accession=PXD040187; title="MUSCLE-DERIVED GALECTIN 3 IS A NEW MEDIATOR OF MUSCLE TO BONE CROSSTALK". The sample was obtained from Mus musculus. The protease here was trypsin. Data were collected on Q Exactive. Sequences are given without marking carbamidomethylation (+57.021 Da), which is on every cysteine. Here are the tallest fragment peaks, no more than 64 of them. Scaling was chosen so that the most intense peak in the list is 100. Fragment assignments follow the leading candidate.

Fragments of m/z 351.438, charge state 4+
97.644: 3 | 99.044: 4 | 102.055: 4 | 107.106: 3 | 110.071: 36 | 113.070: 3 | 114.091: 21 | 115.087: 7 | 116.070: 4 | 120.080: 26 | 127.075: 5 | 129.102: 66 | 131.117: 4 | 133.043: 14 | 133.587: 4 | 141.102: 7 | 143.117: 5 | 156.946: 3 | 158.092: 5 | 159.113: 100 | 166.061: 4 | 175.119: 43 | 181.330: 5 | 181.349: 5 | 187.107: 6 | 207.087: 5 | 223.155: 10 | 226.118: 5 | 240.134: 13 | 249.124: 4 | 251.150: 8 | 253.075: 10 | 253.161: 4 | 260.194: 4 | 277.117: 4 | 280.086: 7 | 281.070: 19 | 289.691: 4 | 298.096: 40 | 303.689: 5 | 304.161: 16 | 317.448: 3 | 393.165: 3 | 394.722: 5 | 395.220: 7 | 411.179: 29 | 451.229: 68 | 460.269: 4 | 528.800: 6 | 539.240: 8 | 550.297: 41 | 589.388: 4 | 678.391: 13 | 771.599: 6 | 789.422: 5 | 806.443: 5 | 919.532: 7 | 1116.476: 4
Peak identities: 175.119 [y1], 304.161 [y2], 451.229 [y3], 226.118 [y3^2], 550.297 [y4], 678.391 [y5], 806.443 [y6], 919.532 [y7], 460.269 [y7^2], 528.800 [y8^2], 187.107 [b2], 158.092 [y1-NH3], 789.422 [y6-NH3], 394.722 [y6-H2O^2], 159.113 [a2], 223.155 [int(HL-CO)], 249.124 [int(FE-CO)], 251.150 [int(HL)], 277.117 [int(FE)], 298.096 [int(CH)], 411.179 [int(CHL)], 539.240 [int(CHLQ)], 102.055 [E immonium], 110.071 [H immonium], 120.080 [F immonium], 133.043 [C(cam) immonium]
Peptide call: SVCHLQKVFER
Posterior probability: 99%
Other candidates: -
Modified residues: only the fixed ones
Chemical formula: C61H99N19O17S
Bonds covered: 9 of 10
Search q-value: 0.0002
Taxon: Mus musculus